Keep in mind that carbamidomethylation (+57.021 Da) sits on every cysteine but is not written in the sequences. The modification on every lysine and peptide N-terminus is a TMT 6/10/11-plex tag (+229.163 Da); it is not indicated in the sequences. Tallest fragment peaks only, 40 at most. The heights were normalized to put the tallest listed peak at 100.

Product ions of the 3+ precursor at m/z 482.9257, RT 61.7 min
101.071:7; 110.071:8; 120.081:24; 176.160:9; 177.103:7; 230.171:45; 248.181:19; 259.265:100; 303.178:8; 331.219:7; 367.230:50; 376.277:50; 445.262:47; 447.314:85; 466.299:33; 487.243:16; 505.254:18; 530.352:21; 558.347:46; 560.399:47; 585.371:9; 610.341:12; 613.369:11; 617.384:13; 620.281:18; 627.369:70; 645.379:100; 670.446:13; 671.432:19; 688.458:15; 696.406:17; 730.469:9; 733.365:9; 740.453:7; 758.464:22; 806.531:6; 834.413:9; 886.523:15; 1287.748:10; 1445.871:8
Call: HVFTIDW[Oxidation]AGR (prob. 0.90)
Modified residues: oxidation on W7
Share of listed intensity explained: 27%
Backbone bonds with an ion: 7 of 9
Protein's organism: Bacillus subtilis
Labelled peaks: 110.071 = Imm-H, 120.081 = Imm-F, 230.171 = tag ion, 303.178 = y(3)+, 367.230 = b(1)+, 466.299 = b(2)+, 487.243 = y(4)-H2O+, 505.254 = y(4)+, 585.371 = a(3)+, 613.369 = b(3)+, 620.281 = y(5)+, 696.406 = b(4)-H2O+, 733.365 = y(6)+, 834.413 = y(7)+

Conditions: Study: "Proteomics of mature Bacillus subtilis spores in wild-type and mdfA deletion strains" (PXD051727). The sample was obtained from Bacillus subtilis PY79. Experimental condition: strain: PY79; material: mature spores; extract: high pH reversed-phase peptide fraction; fraction: 7. Digest: trypsin. For these measurements the instrument was Orbitrap Fusion.